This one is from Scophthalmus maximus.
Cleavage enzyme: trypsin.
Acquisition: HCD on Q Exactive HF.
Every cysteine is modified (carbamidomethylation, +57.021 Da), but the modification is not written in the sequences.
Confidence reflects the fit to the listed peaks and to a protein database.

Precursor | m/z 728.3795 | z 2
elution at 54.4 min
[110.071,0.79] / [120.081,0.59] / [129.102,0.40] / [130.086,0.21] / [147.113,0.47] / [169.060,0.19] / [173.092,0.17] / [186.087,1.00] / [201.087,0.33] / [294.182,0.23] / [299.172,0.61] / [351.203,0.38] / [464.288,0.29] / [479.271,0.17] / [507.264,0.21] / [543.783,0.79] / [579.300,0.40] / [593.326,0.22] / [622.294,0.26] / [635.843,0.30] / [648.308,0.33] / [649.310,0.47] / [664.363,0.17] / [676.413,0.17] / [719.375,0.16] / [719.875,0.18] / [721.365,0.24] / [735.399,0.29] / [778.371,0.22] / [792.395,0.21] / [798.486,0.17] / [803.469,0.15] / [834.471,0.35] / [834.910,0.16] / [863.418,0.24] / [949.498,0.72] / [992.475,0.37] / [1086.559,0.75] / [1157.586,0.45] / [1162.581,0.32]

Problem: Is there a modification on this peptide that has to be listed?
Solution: No reportable modification.

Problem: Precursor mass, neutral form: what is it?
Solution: Taking the proton mass 1.00728 off the m/z and then multiplying by 2 gives 1454.744 Da.

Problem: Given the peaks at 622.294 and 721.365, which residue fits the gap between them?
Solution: Delta = 99.071; match: valine (V) (residue mass 99.068).

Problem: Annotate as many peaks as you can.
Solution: 147.11 (y(1)), 294.18 (y(2)), 351.20 (y(3)), 464.29 (y(4)), 593.33 (y(5)), 664.36 (y(6)), 735.40 (y(7)), 834.47 (y(8)), 949.50 (y(9)), 1086.56 (y(10)), 543.78 (y(10)++), 1157.59 (y(11)), 579.30 (y(11)++), 635.84 (y(12)++), 186.09 (b(2)), 299.17 (b(3)), 507.26 (b(5)), 622.29 (b(6)), 721.37 (b(7)), 792.40 (b(8)), 992.48 (b(10)), 1162.58 (b(12)), 129.10 (y(1)-H2O), 130.09 (y(1)-NH3), 169.06 (b(2)-NH3), 479.27 (a(5)), 719.38 (prec-H2O++), 719.88 (prec-NH3++), 173.09 (AE-CO internal), 201.09 (AE internal), 110.07 (imm(H)), 120.08 (imm(F))

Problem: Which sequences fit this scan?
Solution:
#1 GQLAHDVAAELGFK, 99%

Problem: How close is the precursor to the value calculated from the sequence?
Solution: The mass error is -5.0 ppm, as the calculated m/z is 728.3832.

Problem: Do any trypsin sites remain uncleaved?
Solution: None present.